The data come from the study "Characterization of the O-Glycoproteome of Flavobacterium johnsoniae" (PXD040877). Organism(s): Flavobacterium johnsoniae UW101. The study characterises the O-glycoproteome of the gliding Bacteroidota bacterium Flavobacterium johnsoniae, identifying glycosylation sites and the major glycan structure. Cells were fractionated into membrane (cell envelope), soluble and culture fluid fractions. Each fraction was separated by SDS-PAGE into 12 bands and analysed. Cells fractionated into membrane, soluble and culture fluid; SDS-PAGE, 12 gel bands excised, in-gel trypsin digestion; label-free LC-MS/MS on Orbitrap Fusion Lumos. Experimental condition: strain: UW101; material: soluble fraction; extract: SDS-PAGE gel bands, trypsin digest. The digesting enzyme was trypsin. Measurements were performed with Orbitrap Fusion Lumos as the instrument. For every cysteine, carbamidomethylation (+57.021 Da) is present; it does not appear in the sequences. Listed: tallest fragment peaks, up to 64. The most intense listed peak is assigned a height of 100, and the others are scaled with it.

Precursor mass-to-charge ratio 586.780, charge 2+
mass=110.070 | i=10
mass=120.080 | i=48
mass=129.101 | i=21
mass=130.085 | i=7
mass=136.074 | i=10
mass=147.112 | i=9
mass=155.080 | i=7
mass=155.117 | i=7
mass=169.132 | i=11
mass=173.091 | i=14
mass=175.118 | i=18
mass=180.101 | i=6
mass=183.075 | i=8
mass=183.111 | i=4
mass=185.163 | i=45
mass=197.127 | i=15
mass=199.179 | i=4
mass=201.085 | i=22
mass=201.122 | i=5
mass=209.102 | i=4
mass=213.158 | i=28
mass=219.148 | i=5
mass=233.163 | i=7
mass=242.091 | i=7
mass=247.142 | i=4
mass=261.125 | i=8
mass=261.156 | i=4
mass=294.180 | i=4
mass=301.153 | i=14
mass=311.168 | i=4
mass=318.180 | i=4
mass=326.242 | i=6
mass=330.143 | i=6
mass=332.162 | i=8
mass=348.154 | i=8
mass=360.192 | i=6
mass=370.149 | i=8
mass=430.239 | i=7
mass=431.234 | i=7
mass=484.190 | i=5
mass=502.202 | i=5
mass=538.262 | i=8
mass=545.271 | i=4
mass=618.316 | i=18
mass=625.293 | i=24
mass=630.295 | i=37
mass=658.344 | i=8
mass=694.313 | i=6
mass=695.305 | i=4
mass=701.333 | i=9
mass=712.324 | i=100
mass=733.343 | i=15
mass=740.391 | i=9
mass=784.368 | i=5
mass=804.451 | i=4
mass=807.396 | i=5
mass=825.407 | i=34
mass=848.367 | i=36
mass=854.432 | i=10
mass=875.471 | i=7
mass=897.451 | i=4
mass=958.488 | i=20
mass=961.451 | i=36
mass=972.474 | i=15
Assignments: 120.080 -> imm(F) | 173.091 -> a2 | 175.118 -> y1 | 183.075 -> b2-H2O | 201.085 -> b2 | 330.143 -> b3-H2O | 348.154 -> b3 | 538.262 -> y4 | 625.293 -> y5 | 694.313 -> y6-H2O | 712.324 -> y6 | 807.396 -> y7-H2O | 825.407 -> y7 | 972.474 -> y8
Best candidate: EAFLSSTM(diox)VR
Est. probability: 90%
Other candidates: n/a
Modified residues: dioxidation on M8; Calculated mass: 1171.5543 Da; Explained intensity: 37%; From protein: Nickel-dependent hydrogenase, large subunit (Fjoh_3907, A5FD05); Residues: 30-39; Neutral mass: 1171.545 Da; Residues the ladder does not order: E1-A2, T7-V9